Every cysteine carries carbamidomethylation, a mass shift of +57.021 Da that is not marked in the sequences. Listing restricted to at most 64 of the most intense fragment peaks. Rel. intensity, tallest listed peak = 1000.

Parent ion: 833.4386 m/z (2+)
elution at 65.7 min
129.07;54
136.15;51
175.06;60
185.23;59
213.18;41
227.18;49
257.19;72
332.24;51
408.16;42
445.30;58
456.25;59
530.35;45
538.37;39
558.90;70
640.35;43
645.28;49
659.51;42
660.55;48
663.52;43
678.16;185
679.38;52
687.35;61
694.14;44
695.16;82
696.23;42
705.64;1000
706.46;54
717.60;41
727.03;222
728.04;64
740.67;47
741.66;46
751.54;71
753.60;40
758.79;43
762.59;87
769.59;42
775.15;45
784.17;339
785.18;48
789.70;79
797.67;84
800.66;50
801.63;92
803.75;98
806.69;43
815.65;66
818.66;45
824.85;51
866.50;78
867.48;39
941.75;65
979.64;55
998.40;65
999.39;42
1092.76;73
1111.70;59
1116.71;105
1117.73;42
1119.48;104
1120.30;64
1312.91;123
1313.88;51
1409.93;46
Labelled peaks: {"175.06": "y1", "751.54": "y7", "866.50": "y8", "979.64": "y9", "1116.71": "y10", "558.90": "y10^2", "1312.91": "y12", "1409.93": "y13", "705.64": "y13^2", "762.59": "y14^2", "257.19": "b3", "687.35": "b7", "800.66": "b8", "1111.70": "b11-H2O", "659.51": "a7", "867.48": "y8 isotope", "1117.73": "y10 isotope", "1313.88": "y12 isotope"}
Best candidate: AANPPVHLDITFGTGR (0.99)
Theoretical neutral mass: 1664.8635 Da
Bonds covered: 8 of 15
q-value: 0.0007
From protein: Aspartic protease 3 (ASP3, Q6J6C2)
Organism: Toxoplasma gondii

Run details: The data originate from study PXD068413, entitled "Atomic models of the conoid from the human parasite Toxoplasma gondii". Sample organism: Toxoplasma gondii. The proteins were cleaved with trypsin. The experiment used Orbitrap Eclipse as its mass spectrometer. Fragment m/z values are accurate only to about 0.5.